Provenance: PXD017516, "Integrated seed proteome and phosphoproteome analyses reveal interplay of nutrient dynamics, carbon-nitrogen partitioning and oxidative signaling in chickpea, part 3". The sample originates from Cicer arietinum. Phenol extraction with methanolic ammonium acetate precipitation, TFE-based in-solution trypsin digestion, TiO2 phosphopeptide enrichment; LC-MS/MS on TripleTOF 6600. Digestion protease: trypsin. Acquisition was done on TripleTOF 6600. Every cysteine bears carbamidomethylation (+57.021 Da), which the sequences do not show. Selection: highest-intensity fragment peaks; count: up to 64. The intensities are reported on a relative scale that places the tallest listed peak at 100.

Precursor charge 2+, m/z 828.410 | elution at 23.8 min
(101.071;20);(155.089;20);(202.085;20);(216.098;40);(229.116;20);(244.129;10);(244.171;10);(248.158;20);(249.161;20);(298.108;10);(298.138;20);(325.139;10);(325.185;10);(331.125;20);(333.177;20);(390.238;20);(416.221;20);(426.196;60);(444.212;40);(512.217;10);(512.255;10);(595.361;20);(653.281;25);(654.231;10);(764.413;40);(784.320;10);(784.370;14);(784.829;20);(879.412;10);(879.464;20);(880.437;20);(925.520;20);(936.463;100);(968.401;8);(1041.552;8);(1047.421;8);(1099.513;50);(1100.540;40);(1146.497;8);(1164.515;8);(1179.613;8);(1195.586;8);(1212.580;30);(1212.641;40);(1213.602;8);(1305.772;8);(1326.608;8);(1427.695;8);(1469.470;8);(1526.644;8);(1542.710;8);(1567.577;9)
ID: LDSQIYGDNTSTITK (confidence 99%)
Mods: none; Formula: C70H114N18O28; Theoretical neutral mass: 1654.8050 Da; Intensity explained: 43%; Bond coverage: 7 of 14; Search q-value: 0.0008; Neutral mass: 1654.805 Da; Residues the ladder does not order: S3-Q4, G7-D8, N9-I13, T14-K15
Assigned peaks: 101.071 (imm. Q) | 229.116 (b2) | 248.158 (y2) | 298.138 (b3-H2O) | 331.125 (internal DSQ) | 426.196 (b4-H2O) | 444.212 (b4) | 764.413 (y7) | 936.463 (y9) | 1099.513 (y10) | 1195.586 (y11-NH3) | 1212.580 (y11) | 1427.695 (y13) | 1542.710 (y14)